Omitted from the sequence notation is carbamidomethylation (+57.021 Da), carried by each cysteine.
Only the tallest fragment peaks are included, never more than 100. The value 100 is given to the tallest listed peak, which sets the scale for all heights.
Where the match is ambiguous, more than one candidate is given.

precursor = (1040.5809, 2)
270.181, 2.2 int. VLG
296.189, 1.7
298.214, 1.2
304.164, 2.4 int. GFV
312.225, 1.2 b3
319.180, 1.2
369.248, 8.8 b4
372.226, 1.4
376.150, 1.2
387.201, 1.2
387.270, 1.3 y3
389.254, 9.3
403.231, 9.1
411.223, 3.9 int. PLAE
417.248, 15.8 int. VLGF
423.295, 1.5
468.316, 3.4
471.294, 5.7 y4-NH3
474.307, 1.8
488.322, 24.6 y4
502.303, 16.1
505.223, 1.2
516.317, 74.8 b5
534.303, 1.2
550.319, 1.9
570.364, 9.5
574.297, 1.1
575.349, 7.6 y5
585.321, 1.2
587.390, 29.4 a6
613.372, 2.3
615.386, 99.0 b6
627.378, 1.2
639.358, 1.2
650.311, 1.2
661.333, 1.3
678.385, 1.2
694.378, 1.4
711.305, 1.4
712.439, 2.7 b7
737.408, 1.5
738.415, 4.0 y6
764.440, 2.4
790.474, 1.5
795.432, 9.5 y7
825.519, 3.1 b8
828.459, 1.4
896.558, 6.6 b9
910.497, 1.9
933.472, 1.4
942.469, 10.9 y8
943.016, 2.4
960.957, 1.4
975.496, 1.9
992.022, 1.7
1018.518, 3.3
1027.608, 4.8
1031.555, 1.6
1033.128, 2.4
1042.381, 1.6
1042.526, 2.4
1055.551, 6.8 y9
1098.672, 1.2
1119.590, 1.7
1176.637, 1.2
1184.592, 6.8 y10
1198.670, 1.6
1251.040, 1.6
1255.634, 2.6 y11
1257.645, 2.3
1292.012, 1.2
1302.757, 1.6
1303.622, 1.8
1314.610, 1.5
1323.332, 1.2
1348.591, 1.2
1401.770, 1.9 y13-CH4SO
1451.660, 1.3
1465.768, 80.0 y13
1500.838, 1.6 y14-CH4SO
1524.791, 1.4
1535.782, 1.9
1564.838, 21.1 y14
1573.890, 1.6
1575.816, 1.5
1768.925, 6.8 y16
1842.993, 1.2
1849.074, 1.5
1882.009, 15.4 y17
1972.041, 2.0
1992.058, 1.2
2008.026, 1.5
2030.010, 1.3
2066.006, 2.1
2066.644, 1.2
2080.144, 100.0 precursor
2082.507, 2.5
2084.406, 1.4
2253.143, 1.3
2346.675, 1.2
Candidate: VVLGFVPLAEIM[Oxidation]GYSTVLR (99%)
Mods: oxidation on M12
Molecular formula: C97H158N22O26S
Theoretical neutral mass: 2079.1438 Da
Precursor error: +1.6 ppm
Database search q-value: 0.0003
Source protein: Ribosome-releasing factor 2, mitochondrial (Gfm2, Q8R2Q4)
Location: 723-741
Taxon: Mus musculus
Residues whose order the peaks leave open: V17-R19

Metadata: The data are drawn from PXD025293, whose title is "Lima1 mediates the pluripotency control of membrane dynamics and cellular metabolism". Source organism: Mus musculus. Experimental condition: treatment: proximity-dependent biotinylation of Lima1 interactors; extract: anti-biotin antibody enrichment of biotinylated peptides. Proteins were subjected to digestion with trypsin. Run on timsTOF Pro. Note that fragments of known charge are reported as if singly charged.